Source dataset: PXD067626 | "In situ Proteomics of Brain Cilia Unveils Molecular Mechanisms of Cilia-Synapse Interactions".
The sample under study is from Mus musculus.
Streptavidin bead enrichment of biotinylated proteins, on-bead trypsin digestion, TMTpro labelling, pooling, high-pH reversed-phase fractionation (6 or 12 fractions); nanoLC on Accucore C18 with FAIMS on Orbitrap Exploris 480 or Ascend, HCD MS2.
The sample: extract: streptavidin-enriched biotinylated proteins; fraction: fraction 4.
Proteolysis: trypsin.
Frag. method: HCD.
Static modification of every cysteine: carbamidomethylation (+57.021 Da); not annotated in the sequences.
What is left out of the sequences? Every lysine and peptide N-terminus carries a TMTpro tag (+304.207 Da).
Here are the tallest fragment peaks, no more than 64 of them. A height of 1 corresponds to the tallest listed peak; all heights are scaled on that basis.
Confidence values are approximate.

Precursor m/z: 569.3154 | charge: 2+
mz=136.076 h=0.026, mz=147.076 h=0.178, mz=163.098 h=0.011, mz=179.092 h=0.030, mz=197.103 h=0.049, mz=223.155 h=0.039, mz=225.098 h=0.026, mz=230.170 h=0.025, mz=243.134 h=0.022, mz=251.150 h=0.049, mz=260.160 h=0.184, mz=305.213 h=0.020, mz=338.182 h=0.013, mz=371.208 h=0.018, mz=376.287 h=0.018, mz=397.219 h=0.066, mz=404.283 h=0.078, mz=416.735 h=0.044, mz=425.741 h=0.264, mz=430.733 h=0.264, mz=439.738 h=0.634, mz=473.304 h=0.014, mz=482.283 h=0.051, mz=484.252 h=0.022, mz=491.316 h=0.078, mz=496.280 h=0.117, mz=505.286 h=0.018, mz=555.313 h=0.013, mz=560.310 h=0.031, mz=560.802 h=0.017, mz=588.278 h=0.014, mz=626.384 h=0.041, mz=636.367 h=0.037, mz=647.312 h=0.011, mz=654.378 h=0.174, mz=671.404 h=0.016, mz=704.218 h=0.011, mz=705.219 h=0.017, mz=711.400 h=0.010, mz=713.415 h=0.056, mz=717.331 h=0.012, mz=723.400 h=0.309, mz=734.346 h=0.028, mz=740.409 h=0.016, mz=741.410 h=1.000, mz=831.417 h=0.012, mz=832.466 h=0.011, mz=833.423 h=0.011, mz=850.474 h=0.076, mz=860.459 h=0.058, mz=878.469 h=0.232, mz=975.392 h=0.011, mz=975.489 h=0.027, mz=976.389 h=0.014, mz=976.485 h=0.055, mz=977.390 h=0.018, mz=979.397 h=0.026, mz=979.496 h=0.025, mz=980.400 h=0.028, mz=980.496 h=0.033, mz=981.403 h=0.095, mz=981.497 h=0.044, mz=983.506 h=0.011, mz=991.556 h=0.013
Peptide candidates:
* VSYSHIQ, very high
Mods: only the fixed ones | Precursor mass error: +1.0 ppm | Matched intensity: 80% | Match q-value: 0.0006 | From protein: Microtubule-associated protein 4 (Map4, P27546) | Protein positions: 972-978 | Taxon: Mus musculus | Neutral mass: 1136.616 Da | Specificity: one end was not made by the enzyme
What each peak is: Y immonium (136.076), y1 (147.076), int SH-CO (197.103), int HI-CO (223.155), int SH (225.098), y2-NH3 (243.134), int HI (251.150), y2 (260.160), cleaved tag (305.213), int SHI (338.182), a1 (376.287), y3 (397.219), b1 (404.283), b5-H2O^2+ (430.733), b5^2+ (439.738), b2-H2O (473.304), y4 (484.252), b2 (491.316), b6^2+ (496.280), precursor-H2O^2+ (560.310), precursor-NH3^2+ (560.802), a3 (626.384), b3-H2O (636.367), y5 (647.312), b3 (654.378), a4 (713.415), b4-H2O (723.400), y6 (734.346), b4 (741.410), a5 (850.474), b5-H2O (860.459), b5 (878.469), b6 (991.556)